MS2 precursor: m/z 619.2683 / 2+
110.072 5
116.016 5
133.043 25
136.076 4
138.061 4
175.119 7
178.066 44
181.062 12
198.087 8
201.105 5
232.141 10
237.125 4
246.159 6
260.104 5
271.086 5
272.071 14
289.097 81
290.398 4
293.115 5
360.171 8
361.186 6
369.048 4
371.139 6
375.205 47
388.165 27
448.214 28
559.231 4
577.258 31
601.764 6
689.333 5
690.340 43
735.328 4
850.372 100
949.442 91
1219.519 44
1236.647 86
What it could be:
* C(cam)QVC(cam)LESEGR: 99%
Molecular formula: C47H80N16O19S2; Calculated mass: 1236.5227 Da; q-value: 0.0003; Source protein: UDP-N-acetylglucosamine transferase subunit ALG13 (ALG13, Q9NP73); Residues: 499-508; Residues whose order the peaks leave open: C1-Q2
Peak assignments: 175.119 -> y1 +R, 232.141 -> y2 +G, 361.186 -> y3 +E, 448.214 -> y4 +S, 577.258 -> y5 +E, 690.340 -> y6 +L, 850.372 -> y7 +C(cam), 949.442 -> y8 +V, 289.097 -> b2 +C(cam)Q, 388.165 -> b3 +V, 271.086 -> b2-H2O, 272.071 -> b2-NH3, 371.139 -> b3-NH3, 133.043 -> a1, 360.171 -> a3

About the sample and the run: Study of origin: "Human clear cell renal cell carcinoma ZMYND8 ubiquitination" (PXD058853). The sample originates from Homo sapiens. The sample: strain: HEK293T; material: cell lysate immunoprecipitate; genotype: overexpression of tagged ZMYND8, ubiquitin and SPOP. Proteins were proteolysed with trypsin. Measurements were performed with LTQ Orbitrap Elite as the instrument. The peak lists were processed by MaxQuant, which moves fragments of known charge to their 1+ m/z.